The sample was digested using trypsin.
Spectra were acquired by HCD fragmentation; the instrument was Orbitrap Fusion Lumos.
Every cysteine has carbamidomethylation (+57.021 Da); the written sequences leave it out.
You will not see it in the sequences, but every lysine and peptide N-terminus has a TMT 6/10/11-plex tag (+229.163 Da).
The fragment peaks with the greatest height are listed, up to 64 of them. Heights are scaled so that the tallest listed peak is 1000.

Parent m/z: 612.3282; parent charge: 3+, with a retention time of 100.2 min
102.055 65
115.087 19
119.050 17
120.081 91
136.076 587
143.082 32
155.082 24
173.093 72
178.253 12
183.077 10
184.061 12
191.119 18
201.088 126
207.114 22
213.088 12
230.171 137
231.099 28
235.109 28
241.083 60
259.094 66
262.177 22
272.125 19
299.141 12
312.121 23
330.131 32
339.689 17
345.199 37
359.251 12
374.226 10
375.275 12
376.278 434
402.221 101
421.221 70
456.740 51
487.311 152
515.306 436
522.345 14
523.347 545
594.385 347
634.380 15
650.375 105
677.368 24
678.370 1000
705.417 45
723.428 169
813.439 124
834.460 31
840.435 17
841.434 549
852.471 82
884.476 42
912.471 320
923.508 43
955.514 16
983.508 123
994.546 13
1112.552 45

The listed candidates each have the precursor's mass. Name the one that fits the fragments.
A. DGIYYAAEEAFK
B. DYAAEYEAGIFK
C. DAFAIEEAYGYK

The answer is A, DGIYYAAEEAFK. Looking at matched b and y ions, we get 16 for A, 4 for B and 2 for C.

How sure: 99%
Identified fragments: 102.055: immonium E, 115.087: AA-28 internal, 120.081: immonium F, 136.076: immonium Y, 143.082: AA internal, 173.093: AE-28 internal, 183.077: AE-18 internal, 201.088: AE internal, 207.114: YA-28 internal, 230.171: intact tag, 231.099: EE-28 internal, 235.109: YA internal, 241.083: EE-18 internal, 259.094: EE internal, 262.177: y2^2, 272.125: AAE internal, 312.121: AEE-18 internal, 330.131: AEE internal, 345.199: b1, 359.251: y1-17, 374.226: a2, 376.278: y1, 402.221: b2, 487.311: a3, 515.306: b3, 523.347: y2, 594.385: y3, 650.375: a4, 678.370: b4, 705.417: y4-18, 723.428: y4, 813.439: a5, 834.460: y5-18, 841.434: b5, 852.471: y5, 884.476: a6, 912.471: b6, 923.508: y6, 955.514: a7, 983.508: b7, 994.546: y7, 1112.552: b8